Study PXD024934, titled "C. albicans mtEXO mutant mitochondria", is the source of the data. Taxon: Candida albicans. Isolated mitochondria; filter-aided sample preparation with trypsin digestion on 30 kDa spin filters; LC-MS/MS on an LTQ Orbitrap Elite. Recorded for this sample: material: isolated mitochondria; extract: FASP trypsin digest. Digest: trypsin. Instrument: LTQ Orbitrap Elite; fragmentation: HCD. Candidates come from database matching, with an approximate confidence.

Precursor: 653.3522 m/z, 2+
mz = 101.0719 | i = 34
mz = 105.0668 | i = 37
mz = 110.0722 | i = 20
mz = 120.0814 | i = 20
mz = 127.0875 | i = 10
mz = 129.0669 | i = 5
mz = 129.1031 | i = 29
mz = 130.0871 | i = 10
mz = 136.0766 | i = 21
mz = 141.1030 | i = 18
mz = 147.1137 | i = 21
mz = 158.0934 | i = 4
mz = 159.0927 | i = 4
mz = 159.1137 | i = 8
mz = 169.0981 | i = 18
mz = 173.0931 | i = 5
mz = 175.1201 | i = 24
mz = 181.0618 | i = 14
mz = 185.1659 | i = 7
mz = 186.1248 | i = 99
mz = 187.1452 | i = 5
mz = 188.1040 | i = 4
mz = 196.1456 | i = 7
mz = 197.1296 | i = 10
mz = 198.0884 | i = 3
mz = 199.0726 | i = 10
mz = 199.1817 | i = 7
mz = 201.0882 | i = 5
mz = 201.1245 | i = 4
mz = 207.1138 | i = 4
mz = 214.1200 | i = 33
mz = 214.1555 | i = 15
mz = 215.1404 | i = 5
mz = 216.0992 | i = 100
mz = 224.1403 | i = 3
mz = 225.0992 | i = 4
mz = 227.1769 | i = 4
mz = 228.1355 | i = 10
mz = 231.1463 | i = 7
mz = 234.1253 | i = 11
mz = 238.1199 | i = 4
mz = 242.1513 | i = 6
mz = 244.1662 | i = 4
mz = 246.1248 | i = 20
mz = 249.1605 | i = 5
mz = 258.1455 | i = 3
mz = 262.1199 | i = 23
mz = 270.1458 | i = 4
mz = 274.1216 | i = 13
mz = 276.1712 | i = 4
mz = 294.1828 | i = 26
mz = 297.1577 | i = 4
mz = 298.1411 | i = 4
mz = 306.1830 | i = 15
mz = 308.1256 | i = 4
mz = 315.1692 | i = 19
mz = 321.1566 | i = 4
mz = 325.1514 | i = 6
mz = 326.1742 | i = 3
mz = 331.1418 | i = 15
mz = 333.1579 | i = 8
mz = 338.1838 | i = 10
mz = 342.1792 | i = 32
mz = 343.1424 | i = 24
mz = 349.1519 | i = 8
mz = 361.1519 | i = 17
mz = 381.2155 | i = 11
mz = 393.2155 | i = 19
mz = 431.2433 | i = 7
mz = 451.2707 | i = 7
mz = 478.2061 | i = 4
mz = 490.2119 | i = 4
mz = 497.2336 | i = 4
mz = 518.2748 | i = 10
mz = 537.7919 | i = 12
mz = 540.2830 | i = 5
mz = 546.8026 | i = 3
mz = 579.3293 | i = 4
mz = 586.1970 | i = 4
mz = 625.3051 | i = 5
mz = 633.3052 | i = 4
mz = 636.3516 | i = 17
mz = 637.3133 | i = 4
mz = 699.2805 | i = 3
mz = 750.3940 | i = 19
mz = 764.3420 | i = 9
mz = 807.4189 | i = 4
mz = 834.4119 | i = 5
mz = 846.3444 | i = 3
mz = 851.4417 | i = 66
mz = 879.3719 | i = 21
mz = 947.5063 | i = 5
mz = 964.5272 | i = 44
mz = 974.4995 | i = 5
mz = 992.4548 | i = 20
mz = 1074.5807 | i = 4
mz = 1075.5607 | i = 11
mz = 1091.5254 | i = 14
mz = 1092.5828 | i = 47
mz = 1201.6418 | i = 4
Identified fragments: {"y1": 175.1201, "y2": 338.1838, "y3": 451.2707, "y4": 579.3293, "y5": 636.3516, "y6": 750.3940, "y7": 851.4417, "y8": 964.5272, "y9": 1092.5828, "y9^2+": 546.8026, "b2": 214.1200, "b3": 342.1792, "y1-NH3": 158.0934, "y2-NH3": 321.1566, "y7-NH3": 834.4119, "y8-NH3": 947.5063, "y9-H2O": 1074.5807, "y9-NH3": 1075.5607, "y9-H2O^2+": 537.7919, "b3-NH3": 325.1514, "a2": 186.1248, "imm(Q)": 101.0719, "imm(Y)": 136.0766}
Candidate sequences:
* NVQITNGQLYR (0.99)
PTMs: none
Chemical formula: C56H92N18O18
Error: +4.7 ppm
Backbone bonds with an ion: 9 of 10
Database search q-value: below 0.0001
Protein's organism: Candida albicans
Precursor neutral mass: 1304.690 Da
Order not fixed by the main ion series: N1-V2
Probable co-eluting peptide: SQVIDMDSHFK (2+), giving y1 147.1137, b2 216.0992, y2 294.1828, b3 315.1692, y3 431.2433, y4 518.2748, y5 633.3052, y6 764.3420, y7 879.3719, y8 992.4548, y9 1091.5254